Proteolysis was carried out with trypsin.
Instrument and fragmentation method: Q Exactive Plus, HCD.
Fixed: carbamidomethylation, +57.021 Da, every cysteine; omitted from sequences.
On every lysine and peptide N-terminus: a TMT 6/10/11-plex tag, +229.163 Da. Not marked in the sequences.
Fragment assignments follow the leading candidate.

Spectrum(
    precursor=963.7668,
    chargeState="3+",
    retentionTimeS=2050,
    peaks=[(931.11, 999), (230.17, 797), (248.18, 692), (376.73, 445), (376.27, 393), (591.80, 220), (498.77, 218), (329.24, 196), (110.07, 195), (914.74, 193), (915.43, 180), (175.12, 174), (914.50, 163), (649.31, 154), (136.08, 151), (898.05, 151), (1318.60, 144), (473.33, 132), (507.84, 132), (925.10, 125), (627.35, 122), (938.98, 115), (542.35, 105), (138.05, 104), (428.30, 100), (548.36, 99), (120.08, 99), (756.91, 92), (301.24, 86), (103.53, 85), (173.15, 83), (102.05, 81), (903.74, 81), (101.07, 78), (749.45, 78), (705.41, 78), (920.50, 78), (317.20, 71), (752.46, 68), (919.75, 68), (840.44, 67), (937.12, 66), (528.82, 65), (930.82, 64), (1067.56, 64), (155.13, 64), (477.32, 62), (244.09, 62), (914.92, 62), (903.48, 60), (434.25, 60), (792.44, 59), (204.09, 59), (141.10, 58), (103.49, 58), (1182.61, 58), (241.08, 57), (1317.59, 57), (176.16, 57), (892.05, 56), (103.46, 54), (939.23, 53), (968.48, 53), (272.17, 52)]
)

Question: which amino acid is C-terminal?
Lysine (K).

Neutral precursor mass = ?
2888.279 Da, where the mass equals 3 times (m/z − 1.00728).

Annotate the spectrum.
101.07,imm(Q)
102.05,imm(E)
120.08,imm(F)
136.08,imm(Y)
230.17,intact tag
244.09,internal NE
301.24,a(1)
329.24,b(1)
376.27,y(1)
376.73,y(4)²⁺
428.30,b(2)
434.25,y(5)²⁺
498.77,y(6)²⁺
542.35,b(3)
591.80,y(8)²⁺
649.31,y(9)²⁺
705.41,b(4)
752.46,y(4)
792.44,b(5)
903.48,b(6)-NH3
920.50,b(6)
931.11,parent-H3PO4³⁺
1067.56,b(7)

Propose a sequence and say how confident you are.
1. VVNYSQFNES[Phospho]DDADEDYGRK, 99%

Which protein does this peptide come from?
Nuclear casein kinase and cyclin-dependent kinase substrate 1 (nucks1a, Q66I37), residues 10 to 29.

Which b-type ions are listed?
b1, b2, b3, b4, b5, b6 and b7.